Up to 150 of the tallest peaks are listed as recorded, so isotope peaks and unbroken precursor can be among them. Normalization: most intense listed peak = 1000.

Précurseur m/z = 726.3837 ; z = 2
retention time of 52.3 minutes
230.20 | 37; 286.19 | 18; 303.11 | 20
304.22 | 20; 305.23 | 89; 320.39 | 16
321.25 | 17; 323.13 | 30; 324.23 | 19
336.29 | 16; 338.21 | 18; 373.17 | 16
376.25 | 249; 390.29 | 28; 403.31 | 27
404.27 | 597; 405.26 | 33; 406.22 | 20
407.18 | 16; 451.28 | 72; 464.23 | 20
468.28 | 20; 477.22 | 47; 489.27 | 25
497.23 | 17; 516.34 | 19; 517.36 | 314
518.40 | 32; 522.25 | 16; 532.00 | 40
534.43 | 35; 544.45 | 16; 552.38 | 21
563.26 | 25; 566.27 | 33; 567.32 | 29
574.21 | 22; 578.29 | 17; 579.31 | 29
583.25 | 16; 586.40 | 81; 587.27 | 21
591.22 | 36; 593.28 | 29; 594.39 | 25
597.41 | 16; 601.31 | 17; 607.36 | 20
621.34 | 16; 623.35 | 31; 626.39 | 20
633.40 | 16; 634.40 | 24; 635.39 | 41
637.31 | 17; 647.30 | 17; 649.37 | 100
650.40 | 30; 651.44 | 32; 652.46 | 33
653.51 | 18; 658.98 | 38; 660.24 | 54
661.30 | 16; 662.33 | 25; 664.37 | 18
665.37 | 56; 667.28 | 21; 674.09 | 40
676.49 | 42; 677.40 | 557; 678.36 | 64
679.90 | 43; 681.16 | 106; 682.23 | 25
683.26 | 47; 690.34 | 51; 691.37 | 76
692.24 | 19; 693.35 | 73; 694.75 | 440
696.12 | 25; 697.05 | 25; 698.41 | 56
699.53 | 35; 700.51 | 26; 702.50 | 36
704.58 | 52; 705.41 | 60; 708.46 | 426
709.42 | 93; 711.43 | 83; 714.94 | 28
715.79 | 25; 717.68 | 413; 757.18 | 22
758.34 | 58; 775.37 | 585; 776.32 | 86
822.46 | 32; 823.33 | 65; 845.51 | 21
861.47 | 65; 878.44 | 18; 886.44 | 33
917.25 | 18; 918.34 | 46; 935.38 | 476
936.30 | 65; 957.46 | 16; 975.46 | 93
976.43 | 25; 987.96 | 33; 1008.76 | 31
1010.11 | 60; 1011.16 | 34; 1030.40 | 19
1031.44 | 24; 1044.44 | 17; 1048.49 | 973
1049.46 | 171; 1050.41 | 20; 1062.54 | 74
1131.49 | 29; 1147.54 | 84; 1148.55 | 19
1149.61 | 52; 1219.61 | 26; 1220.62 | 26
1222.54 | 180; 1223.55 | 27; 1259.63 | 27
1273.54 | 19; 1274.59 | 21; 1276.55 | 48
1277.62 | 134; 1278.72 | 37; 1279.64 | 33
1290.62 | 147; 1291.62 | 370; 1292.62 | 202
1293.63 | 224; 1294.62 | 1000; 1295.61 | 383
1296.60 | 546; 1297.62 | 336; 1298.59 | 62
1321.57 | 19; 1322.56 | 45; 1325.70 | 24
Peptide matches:
1) (+304.21)-VLC(+57.02)PSNSSQR: 99%
Formula: C53[13C]7H103N17[15N]2O20S | Monoisotopic mass: 1450.7523 Da | Explained intensity: 41% | Backbone bonds with an ion: 8 of 9 | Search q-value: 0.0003 | Protein match: Aurora kinase A (AURKA, O14965) | Taxon: Homo sapiens | Measured neutral mass: 1450.753 Da | Order not shown by the fragments: P4-S5
What each peak is: 376.25 (a1); 390.29 (y3); 404.27 (b1); 405.26 (b1 isotope); 477.22 (y4); 489.27 (a2); 517.36 (b2); 518.40 (b2 isotope); 574.21 (y5-NH3); 591.22 (y5); 649.37 (a3); 677.40 (b3); 717.68 (p-H2O 2+); 758.34 (y7-NH3); 775.37 (y7); 776.32 (y7 isotope); 861.47 (b5); 918.34 (y8-NH3); 935.38 (y8); 936.30 (y8 isotope); 975.46 (b6); 976.43 (b6 isotope); 1031.44 (y9-NH3); 1048.49 (y9); 1049.46 (y9 isotope); 1062.54 (b7); 1131.49 (b8-H2O); 1149.61 (b8); 1259.63 (b9-H2O); 1277.62 (b9); 1278.72 (b9 isotope)

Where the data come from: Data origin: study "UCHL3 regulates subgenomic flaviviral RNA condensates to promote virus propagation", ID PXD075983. The specimen is from Homo sapiens. The study asks which host proteins associate with Zika virus subgenomic flaviviral RNA (sfRNA) during infection. HEK293 cells expressing a BoxB-tagged sfRNA or a control RNA motif together with the BASU biotin ligase were infected with Zika virus or mock-infected, and biotinylated proteins were captured on streptavidin and quantified by isobaric-labelled LC-MS/MS. Digestion protease: trypsin. Peptides were fragmented with CID and the spectra were recorded on Q Exactive HF. Low-resolution MS/MS; allow 0.5 m/z on fragment masses.